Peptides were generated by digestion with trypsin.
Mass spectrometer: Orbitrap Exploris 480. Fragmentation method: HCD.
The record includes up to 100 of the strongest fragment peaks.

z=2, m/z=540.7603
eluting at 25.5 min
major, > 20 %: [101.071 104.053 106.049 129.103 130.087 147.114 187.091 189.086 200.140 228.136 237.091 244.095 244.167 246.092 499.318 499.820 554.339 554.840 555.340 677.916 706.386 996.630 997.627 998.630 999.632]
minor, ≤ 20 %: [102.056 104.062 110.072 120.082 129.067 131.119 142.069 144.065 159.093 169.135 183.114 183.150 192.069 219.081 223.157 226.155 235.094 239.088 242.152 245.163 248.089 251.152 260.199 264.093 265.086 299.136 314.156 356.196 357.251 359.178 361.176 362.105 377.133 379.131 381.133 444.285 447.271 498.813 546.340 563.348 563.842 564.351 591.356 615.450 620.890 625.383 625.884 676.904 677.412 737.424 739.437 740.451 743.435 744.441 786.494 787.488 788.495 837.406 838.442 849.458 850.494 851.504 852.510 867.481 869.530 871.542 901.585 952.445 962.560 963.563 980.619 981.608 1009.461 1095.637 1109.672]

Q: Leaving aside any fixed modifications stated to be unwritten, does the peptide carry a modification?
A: Modifications to report: none.

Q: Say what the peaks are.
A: a2 at 101.07; Imm-M at 104.05; Imm-F at 120.08; b2 at 129.07; y1-H2O at 129.10; y1-NH3 at 130.09; y1 at 147.11; y2-H2O at 226.16; b3 at 244.10; y2 at 244.17; y3 at 357.25; internal DMD at 362.11; y4 at 444.29; y5 at 591.36; y6 at 706.39; y7 at 837.41; y8 at 952.45; y9 at 1009.46

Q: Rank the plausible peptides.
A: AGDMDFSLPK (prob. 0.99)